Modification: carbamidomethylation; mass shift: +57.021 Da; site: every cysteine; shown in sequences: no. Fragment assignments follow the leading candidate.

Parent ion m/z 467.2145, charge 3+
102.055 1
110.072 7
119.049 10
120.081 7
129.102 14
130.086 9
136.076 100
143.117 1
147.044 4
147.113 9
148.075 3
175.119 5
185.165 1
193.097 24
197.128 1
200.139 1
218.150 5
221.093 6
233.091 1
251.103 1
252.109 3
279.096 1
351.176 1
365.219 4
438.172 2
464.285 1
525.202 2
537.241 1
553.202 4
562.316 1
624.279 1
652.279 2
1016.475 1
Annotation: y(1) = 147.113, y(2) = 218.150, y(3) = 365.219, y(4) = 464.285, y(9) = 1016.475, b(2) = 221.093, y(1)-H2O = 129.102, y(1)-NH3 = 130.086, y(2)-H2O = 200.139, a(2) = 193.097, YD-CO internal = 251.103, NH internal = 252.109, YD internal = 279.096, NHV internal = 351.176, GENH internal = 438.172, Imm-E = 102.055, Imm-H = 110.072, Imm-F = 120.081, Imm-Y = 136.076
Match: YGYDGENHVFAK 99%
Theoretical neutral mass: 1398.6204 Da | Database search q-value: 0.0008 | Measured neutral mass: 1398.622 Da | Order not shown by the fragments: Y1-G2, D4-H8

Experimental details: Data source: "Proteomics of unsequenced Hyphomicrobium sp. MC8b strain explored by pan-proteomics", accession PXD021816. The sample was taken from Hyphomicrobium sp. MC8b. The digestion used trypsin. Spectra from Q Exactive HF.